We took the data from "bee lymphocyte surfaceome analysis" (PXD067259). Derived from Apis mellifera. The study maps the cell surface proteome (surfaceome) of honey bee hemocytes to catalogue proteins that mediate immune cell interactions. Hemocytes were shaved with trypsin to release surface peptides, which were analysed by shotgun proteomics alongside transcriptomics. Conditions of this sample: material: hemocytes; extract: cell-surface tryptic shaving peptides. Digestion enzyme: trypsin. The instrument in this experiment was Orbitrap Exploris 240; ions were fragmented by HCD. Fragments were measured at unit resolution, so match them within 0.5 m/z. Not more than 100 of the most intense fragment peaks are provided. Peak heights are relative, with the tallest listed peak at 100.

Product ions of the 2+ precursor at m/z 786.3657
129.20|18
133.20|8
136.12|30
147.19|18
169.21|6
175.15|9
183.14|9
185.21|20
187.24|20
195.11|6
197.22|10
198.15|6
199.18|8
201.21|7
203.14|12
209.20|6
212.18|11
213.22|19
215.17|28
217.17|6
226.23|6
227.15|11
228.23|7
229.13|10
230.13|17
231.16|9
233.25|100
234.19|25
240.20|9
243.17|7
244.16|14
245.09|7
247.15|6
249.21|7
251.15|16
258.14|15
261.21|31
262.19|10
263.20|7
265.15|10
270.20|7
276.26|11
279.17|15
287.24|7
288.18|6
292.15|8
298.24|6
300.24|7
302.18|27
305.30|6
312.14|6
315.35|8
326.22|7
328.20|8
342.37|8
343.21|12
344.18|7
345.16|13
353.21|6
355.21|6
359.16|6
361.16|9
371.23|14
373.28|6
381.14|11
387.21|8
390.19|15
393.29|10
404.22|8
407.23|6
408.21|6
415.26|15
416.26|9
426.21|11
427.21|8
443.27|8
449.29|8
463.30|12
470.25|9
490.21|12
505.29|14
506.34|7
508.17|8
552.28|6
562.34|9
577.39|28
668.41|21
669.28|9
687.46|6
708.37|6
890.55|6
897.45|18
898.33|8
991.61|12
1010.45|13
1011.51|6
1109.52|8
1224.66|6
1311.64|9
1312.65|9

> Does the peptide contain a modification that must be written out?
No modifications to list.

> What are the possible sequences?
FISDVINDYDNEK [99%]

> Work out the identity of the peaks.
{"129.20": "y1-H2O", "136.12": "immonium Y", "147.19": "y1", "233.25": "a2", "243.17": "b2-H2O", "261.21": "b2", "276.26": "y2", "373.28": "y3-NH3", "390.19": "y3", "449.29": "y7++", "463.30": "b4", "505.29": "y4", "562.34": "b5", "668.41": "y5", "669.28": "y5 M+1", "897.45": "y7", "898.33": "y7 M+1", "1010.45": "y8", "1011.51": "y8 M+1", "1109.52": "y9", "1224.66": "y10", "1311.64": "y11"}

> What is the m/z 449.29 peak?
Peak at m/z 449.29, assigned y7++: the last 7 residues (NDYDNEK), charge 2+.

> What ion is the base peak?
The ion a2 gives the peak at m/z 233.25; it corresponds to the first 2 residues (FI), charge 1+, minus CO.

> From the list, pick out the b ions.
b2, b4 and b5.

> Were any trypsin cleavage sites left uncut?
No missed sites.